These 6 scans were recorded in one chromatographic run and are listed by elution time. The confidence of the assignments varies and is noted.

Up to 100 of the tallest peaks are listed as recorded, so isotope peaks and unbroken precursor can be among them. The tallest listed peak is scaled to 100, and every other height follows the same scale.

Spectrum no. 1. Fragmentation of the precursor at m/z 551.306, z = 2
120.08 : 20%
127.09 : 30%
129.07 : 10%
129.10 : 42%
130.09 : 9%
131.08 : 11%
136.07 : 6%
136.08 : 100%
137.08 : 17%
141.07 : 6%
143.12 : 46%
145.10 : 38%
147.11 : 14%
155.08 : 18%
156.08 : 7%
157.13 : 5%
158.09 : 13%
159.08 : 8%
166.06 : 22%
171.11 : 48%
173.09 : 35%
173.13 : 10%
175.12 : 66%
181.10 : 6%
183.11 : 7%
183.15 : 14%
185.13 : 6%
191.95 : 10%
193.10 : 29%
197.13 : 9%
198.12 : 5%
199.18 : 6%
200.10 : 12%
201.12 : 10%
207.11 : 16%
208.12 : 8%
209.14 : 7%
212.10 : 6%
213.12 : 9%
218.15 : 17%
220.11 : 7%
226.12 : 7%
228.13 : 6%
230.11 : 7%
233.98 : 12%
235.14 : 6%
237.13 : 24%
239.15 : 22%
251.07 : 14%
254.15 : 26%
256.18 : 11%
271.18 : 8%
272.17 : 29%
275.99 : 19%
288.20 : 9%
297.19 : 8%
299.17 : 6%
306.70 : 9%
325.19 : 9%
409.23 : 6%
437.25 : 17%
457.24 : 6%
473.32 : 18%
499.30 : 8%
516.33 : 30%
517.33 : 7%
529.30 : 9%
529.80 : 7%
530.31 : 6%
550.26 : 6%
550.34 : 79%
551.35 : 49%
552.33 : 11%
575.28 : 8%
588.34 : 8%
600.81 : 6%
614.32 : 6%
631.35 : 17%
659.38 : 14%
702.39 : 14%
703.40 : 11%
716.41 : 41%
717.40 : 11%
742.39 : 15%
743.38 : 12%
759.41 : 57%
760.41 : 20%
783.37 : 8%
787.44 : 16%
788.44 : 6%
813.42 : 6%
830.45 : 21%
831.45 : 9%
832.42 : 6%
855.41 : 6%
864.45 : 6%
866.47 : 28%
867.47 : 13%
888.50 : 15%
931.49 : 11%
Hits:
* VATAGADGK(carb)LR 0.90
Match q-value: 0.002
Taxon: Salpingoeca rosetta
What each peak is:
- a(2), 143.12
- y(1)-NH3, 158.09
- b(2), 171.11
- y(1), 175.12
- internal AGA, 200.10
- internal TAG-H2O, 212.10
- internal TAG, 230.11
- b(3)-H2O, 254.15
- y(2)-NH3, 271.18
- y(2), 288.20
- b(4)-H2O, 325.19
- y(9)-H2O 2+, 457.24
- y(4)-NH3, 499.30
- y(4), 516.33
- y(4) iso1, 517.33
- y(5)-NH3, 614.32
- y(5), 631.35
- y(6), 702.39
- y(6) iso1, 703.40
- y(7)-NH3, 742.39
- y(7)-NH3 iso1, 743.38
- y(7), 759.41
- y(7) iso1, 760.41
- y(8)-NH3, 813.42
- y(8), 830.45
- y(9), 931.49

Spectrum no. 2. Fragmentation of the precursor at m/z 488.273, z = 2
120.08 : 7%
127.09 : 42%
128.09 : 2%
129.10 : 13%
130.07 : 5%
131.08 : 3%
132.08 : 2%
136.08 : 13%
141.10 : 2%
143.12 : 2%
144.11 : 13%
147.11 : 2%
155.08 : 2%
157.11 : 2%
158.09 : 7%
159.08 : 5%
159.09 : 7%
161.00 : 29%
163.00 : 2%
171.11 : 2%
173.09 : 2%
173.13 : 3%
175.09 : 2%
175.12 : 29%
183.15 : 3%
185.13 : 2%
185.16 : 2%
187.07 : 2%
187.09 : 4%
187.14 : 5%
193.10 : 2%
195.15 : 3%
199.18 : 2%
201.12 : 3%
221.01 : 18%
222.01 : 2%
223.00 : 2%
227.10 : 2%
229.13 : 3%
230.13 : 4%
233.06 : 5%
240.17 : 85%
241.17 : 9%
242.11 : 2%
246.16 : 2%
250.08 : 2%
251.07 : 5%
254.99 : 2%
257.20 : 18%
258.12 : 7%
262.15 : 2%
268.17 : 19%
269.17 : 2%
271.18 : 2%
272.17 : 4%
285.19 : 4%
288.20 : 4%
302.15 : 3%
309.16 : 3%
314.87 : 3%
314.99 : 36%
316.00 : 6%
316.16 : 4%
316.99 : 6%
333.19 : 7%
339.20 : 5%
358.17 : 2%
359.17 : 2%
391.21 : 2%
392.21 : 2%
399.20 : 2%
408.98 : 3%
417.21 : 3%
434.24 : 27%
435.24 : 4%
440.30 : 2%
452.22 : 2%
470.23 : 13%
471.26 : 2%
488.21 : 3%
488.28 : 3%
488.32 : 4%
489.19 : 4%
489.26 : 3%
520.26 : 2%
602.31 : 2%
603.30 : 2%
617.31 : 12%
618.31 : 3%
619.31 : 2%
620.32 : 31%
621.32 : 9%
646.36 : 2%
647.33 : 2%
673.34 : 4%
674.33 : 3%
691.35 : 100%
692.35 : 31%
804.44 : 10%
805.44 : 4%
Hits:
* K(carb)IAWTSAR 0.90
Taxon: Salpingoeca rosetta
What each peak is:
- internal SA-CO, 131.08
- a(1), 144.11
- y(1)-H2O, 157.11
- y(1)-NH3, 158.09
- internal SA, 159.08
- W immonium, 159.09
- y(1), 175.12
- internal IA, 185.13
- y(2)-NH3, 229.13
- internal AW-CO, 230.13
- y(2), 246.16
- a(2), 257.20
- internal AW, 258.12
- b(2)-NH3, 268.17
- b(2)-NH3 iso1, 269.17
- b(2), 285.19
- y(5)-NH3 2+, 302.15
- y(3)-NH3, 316.16
- y(3), 333.19
- b(3)-NH3, 339.20
- internal AWT, 359.17
- b(7)-H2O 2+, 392.21
- y(4)-NH3, 417.21
- y(4), 434.24
- y(4) iso1, 435.24
- y(5)-H2O, 602.31
- y(5), 620.32
- y(5) iso1, 621.32
- y(6)-H2O, 673.34
- y(6)-NH3, 674.33
- y(6), 691.35
- y(6) iso1, 692.35
- y(7), 804.44
- y(7) iso1, 805.44

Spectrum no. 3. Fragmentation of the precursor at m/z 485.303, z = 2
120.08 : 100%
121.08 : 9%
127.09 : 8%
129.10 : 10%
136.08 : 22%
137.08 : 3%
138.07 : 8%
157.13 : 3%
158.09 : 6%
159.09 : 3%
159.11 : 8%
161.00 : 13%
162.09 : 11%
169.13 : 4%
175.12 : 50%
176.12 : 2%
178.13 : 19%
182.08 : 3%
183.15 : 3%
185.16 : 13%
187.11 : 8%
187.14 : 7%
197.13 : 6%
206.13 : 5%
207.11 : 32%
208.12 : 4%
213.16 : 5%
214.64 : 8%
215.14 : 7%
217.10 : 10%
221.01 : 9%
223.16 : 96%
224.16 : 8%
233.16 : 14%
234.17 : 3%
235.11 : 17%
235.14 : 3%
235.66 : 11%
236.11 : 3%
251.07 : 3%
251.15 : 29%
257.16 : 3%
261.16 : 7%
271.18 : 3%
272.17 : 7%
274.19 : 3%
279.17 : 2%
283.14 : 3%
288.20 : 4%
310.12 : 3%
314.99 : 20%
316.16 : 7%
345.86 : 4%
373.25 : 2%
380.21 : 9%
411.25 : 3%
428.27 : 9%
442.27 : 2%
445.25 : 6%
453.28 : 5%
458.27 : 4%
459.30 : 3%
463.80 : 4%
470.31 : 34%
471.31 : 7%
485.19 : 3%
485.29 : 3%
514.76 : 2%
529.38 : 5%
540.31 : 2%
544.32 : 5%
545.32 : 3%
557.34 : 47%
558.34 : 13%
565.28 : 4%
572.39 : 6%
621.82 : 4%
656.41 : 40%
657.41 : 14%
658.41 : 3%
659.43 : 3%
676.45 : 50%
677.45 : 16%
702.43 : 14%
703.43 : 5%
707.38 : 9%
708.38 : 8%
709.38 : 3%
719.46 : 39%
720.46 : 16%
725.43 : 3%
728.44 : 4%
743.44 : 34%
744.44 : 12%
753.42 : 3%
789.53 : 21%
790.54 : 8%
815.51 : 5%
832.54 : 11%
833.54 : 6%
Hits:
* HIFIK(carb)LR 0.90
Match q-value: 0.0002
Taxon: Salpingoeca rosetta
What each peak is:
- F immonium, 120.08
- F immonium iso1, 121.08
- y(1)-NH3, 158.09
- y(1), 175.12
- y(1) iso1, 176.12
- a(2), 223.16
- a(2) iso1, 224.16
- b(2), 251.15
- y(2)-NH3, 271.18
- y(2), 288.20
- b(3)-H2O, 380.21
- y(3)-NH3, 442.27
- y(3), 459.30
- y(4), 572.39
- y(5)-NH3, 702.43
- y(5)-NH3 iso1, 703.43
- y(5), 719.46
- y(5) iso1, 720.46
- y(6)-NH3, 815.51
- y(6), 832.54
- y(6) iso1, 833.54

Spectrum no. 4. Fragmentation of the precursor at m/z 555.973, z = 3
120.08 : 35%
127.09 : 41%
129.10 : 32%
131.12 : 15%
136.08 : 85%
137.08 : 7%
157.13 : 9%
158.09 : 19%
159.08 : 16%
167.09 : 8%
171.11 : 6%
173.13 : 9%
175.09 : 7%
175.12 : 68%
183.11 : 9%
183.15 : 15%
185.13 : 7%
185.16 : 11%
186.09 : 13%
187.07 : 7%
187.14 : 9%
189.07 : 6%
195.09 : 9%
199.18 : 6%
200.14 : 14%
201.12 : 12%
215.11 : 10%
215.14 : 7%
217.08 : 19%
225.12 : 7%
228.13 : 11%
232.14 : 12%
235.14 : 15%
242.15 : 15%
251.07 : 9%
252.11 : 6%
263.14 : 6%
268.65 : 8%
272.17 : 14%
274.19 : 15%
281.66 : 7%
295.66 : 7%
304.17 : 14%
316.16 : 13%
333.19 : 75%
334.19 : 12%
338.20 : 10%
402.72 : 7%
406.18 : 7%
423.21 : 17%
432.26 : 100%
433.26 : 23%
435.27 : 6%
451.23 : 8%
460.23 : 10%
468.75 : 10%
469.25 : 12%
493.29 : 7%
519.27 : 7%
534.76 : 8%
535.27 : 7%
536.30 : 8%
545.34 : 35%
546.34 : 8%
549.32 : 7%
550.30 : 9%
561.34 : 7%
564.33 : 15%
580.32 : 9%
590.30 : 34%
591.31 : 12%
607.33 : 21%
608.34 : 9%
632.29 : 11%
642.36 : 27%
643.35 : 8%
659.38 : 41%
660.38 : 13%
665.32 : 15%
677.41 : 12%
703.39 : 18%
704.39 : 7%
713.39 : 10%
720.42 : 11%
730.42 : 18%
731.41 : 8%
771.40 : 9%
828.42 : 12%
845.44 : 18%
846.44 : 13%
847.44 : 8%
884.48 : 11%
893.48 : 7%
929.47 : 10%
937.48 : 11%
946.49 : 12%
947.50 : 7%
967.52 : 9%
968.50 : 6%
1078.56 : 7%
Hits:
* K(carb)GGHLAITDANLVTGR 0.45
* (carb)-KGGHLAITDANLVTGR 0.45
The doubt is over which residue is modified.
Taxon: Salpingoeca rosetta
What each peak is for the leading candidate:
- internal LA-CO, 157.13
- y(1)-NH3, 158.09
- internal TG, 159.08
- internal GH-CO, 167.09
- internal VT-CO, 173.13
- y(1), 175.12
- internal VT-H2O, 183.11
- internal LA, 185.13
- internal AN, 186.09
- internal DA, 187.07
- internal IT-CO, 187.14
- internal GH, 195.09
- internal NL-CO, 200.14
- internal VT, 201.12
- y(2)-NH3, 215.11
- internal IT, 215.14
- internal TD, 217.08
- internal NL, 228.13
- y(2), 232.14
- internal GGH, 252.11
- b(5) 2+, 268.65
- b(6)-NH3 2+, 295.66
- b(6) 2+, 304.17
- y(3)-NH3, 316.16
- y(3), 333.19
- y(3) iso1, 334.19
- b(8)-NH3 2+, 402.72
- b(4)-NH3, 406.18
- b(4), 423.21
- y(4), 432.26
- y(4) iso1, 433.26
- internal HLAI, 435.27
- b(9)-NH3 2+, 460.23
- b(9) 2+, 468.75
- b(5)-NH3, 519.27
- b(5), 536.30
- y(5), 545.34
- y(5) iso1, 546.34
- prec-NH3 3+, 550.30
- b(6)-NH3, 590.30
- b(6)-NH3 iso1, 591.31
- b(6), 607.33
- b(6) iso1, 608.34
- y(6)-NH3, 642.36
- y(6), 659.38
- y(6) iso1, 660.38
- b(7)-NH3, 703.39
- b(7)-NH3 iso1, 704.39
- y(7)-NH3, 713.39
- b(7), 720.42
- y(7), 730.42
- y(8)-NH3, 828.42
- y(8), 845.44
- y(8) iso1, 846.44
- y(9)-NH3, 929.47
- y(9), 946.49
- y(9) iso1, 947.50

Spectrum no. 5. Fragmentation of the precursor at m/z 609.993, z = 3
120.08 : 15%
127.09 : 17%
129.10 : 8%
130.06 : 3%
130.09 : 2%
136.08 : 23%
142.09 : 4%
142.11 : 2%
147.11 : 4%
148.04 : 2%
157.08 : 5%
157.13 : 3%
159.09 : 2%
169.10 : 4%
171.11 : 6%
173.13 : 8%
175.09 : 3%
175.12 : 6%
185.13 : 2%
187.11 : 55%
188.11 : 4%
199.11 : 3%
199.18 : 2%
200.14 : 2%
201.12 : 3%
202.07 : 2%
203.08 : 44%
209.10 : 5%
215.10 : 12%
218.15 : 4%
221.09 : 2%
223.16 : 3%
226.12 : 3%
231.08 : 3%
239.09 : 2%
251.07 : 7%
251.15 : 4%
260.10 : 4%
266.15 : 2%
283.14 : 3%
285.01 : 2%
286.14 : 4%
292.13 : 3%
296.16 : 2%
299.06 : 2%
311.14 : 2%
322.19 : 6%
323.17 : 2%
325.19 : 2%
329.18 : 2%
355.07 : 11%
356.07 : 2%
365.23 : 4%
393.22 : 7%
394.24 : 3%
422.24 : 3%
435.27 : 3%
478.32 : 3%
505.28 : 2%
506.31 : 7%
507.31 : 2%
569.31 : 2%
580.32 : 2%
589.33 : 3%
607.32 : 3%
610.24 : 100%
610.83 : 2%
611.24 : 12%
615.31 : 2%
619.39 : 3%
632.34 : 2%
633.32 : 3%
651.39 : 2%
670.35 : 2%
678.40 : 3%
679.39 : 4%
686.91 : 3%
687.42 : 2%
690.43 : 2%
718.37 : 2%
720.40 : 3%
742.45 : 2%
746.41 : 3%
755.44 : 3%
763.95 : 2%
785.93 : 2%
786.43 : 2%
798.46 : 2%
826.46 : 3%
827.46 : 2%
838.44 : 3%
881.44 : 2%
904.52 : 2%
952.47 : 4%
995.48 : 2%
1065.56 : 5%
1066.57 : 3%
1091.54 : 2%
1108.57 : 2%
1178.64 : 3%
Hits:
* DVALAHILAYENK(carb)EAK 0.70
What each peak is:
- y(1)-H2O, 129.10
- y(1)-NH3, 130.09
- Y immonium, 136.08
- y(1), 147.11
- a(2), 187.11
- a(2) iso1, 188.11
- y(2)-H2O, 200.14
- y(2)-NH3, 201.12
- b(2), 215.10
- y(2), 218.15
- b(3), 286.14
- internal LAH, 322.19
- y(3)-H2O, 329.18
- internal ALAH, 393.22
- internal LAHI, 435.27
- b(6), 607.32
- y(5)-NH3, 615.31
- y(5), 632.34
- b(7), 720.40
- b(9), 904.52
- y(8), 995.48
- y(9)-NH3, 1091.54
- y(9), 1108.57

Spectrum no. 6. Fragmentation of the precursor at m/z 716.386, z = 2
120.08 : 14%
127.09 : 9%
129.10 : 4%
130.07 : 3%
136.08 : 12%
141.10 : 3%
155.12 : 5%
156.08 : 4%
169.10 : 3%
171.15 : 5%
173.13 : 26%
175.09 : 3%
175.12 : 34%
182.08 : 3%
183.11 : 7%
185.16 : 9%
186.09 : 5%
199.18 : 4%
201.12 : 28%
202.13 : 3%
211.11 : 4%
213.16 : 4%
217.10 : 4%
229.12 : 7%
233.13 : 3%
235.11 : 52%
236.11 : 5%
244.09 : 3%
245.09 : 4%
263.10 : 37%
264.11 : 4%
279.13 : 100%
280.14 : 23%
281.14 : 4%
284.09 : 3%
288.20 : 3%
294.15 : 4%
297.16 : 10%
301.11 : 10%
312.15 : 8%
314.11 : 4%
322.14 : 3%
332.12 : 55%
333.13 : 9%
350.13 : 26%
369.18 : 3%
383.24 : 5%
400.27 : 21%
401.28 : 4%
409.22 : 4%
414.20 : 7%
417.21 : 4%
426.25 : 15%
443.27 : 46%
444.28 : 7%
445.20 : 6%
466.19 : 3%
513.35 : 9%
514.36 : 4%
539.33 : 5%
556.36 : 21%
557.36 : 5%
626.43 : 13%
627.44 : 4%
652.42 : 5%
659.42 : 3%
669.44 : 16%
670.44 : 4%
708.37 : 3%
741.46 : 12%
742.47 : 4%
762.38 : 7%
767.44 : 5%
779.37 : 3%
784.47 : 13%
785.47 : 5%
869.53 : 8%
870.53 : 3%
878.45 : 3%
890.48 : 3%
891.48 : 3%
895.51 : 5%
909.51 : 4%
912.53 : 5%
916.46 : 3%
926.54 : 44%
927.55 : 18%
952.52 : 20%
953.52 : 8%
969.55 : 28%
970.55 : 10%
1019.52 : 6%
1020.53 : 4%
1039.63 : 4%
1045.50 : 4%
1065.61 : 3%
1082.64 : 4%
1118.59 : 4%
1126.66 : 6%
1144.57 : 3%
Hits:
* DFSIGQDILPK(carb)R 0.90
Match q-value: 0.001
Taxon: Salpingoeca rosetta
What each peak is:
- F immonium, 120.08
- internal SI-CO, 173.13
- y(1), 175.12
- internal SI-H2O, 183.11
- internal GQ, 186.09
- internal SI, 201.12
- internal SI iso1, 202.13
- internal DI, 229.12
- a(2), 235.11
- a(2) iso1, 236.11
- internal QD, 244.09
- b(2)-H2O, 245.09
- b(2), 263.10
- b(2) iso1, 264.11
- internal GQD, 301.11
- a(3), 322.14
- b(3)-H2O, 332.12
- b(3)-H2O iso1, 333.13
- b(3), 350.13
- internal IGQD, 414.20
- y(3)-NH3, 426.25
- y(3), 443.27
- y(3) iso1, 444.28
- b(4)-H2O, 445.20
- y(4)-NH3, 539.33
- y(4), 556.36
- y(4) iso1, 557.36
- y(5)-NH3, 652.42
- y(5), 669.44
- y(5) iso1, 670.44
- y(6)-NH3, 767.44
- y(6), 784.47
- y(6) iso1, 785.47
- y(7)-NH3, 895.51
- y(7), 912.53
- y(8)-NH3, 952.52
- y(8)-NH3 iso1, 953.52
- y(8), 969.55
- y(8) iso1, 970.55
- y(9)-NH3, 1065.61
- y(9), 1082.64

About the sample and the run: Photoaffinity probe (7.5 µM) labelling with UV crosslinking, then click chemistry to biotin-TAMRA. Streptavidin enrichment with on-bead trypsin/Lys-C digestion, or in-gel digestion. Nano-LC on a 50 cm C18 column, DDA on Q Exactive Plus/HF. Proteins were cut into peptides with trypsin.